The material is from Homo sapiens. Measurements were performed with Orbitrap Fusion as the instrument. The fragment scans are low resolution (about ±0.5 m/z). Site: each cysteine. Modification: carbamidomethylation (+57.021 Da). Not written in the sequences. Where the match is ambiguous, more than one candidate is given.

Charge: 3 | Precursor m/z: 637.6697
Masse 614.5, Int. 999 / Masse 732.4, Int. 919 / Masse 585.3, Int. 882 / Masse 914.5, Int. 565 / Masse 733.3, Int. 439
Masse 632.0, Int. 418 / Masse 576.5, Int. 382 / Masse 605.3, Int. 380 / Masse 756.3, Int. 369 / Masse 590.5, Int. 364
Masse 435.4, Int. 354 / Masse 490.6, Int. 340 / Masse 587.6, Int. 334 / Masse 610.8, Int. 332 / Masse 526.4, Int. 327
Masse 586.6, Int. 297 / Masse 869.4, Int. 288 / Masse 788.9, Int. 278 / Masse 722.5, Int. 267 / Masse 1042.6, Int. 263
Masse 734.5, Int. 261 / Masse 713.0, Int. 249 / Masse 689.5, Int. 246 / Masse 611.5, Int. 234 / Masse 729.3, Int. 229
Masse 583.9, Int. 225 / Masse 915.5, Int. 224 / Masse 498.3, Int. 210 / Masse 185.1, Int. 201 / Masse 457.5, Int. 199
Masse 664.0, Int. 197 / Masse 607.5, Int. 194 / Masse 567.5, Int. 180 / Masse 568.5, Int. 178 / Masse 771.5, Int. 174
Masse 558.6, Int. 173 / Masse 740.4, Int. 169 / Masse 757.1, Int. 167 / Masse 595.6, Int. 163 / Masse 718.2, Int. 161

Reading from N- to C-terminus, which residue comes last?
The residue is arginine (R).

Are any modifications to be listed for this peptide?
Yes, as follows: a heavy SILAC label on R1, a heavy SILAC label on K2 and a heavy SILAC label on R16.

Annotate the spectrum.
y1 185.1; y7++ 435.4; y4 498.3; y5 585.3; b10++ 590.5; precursor-H2O+++ 632.0; b11++ 664.0; y6 732.4; y6 iso1 733.3; y13++ 756.3; b13++ or a7 771.5; y7 869.4; b8 914.5; b8 iso1 915.5; b9 1042.6

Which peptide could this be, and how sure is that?
R[Label:13C(6)15N(4)]K[Label:13C(6)15N(2)]PGTLQDQHFSQANR[Label:13C(6)15N(4)]
Certainty: 99%
Other candidates: n/a

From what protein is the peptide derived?
Taperin (TPRN, Q4KMQ1), residues 507 to 522.

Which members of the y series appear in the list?
y1, y4, y5, y6, y7 and y13.

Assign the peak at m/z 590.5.
The peak at m/z 590.5 is b10++: the first 10 residues (RKPGTLQDQH), charge 2+.